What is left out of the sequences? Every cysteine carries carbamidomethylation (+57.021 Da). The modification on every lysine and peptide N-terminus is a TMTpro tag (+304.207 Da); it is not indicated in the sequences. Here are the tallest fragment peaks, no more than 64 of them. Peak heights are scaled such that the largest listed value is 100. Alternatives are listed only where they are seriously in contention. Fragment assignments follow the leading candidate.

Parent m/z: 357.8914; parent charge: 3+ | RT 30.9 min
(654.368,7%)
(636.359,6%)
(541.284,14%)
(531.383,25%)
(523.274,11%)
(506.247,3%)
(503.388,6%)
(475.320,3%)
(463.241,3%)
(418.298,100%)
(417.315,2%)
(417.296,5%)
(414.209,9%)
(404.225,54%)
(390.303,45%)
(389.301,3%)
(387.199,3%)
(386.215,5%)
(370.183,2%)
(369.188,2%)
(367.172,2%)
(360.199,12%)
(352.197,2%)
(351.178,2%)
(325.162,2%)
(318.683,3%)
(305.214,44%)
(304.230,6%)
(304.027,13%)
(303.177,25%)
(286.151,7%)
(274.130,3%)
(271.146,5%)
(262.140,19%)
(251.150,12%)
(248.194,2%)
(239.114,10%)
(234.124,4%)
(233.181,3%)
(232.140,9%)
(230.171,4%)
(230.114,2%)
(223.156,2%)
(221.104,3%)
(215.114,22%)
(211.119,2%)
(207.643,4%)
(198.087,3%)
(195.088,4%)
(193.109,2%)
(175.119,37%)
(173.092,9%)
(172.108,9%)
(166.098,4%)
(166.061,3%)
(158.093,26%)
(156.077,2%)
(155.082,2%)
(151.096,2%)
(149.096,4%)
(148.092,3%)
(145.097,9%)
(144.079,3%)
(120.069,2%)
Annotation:
- 175.119: y1 +R
- 232.140: y2 +G
- 303.177: y3 +A
- 404.225: y4 +T
- 541.284: y5 +H
- 271.146: y5(2+)
- 654.368: y6 +L
- 418.298: b1 +L
- 531.383: b2 +L
- 158.093: y1-17
- 215.114: y2-17
- 286.151: y3-17
- 386.215: y4-18
- 387.199: y4-17
- 523.274: y5-18
- 262.140: y5-18(2+)
- 636.359: y6-18
- 318.683: y6-18(2+)
- 390.303: a1
- 503.388: a2
- 145.097: internal-TA-28
- 155.082: internal-TA-18
- 173.092: internal-TA
- 211.119: internal-HT-28
- 221.104: internal-HT-18
- 223.156: internal-LH-28
- 230.114: internal-TAG
- 239.114: internal-HT
- 251.150: internal-LH
- 352.197: internal-LHT
- 367.172: internal-HTAG
- 305.214: tag ion
Assignment: LLHTAGR (almost certain, 98%)
Modified residues: only the fixed ones; Calculated mass: 1070.6521 Da; Precursor error: +0.2 ppm; Matched intensity: 81%; Bonds covered: 6 of 6; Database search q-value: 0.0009; Residues whose order the peaks leave open: none

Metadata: Material from Rattus norvegicus was analysed. Sample details: strain: Wistar (RjHan:WI), male; material: liver; fraction: 1. The proteins were cleaved with trypsin. The instrument was Q Exactive HF, and the fragmentation method was HCD.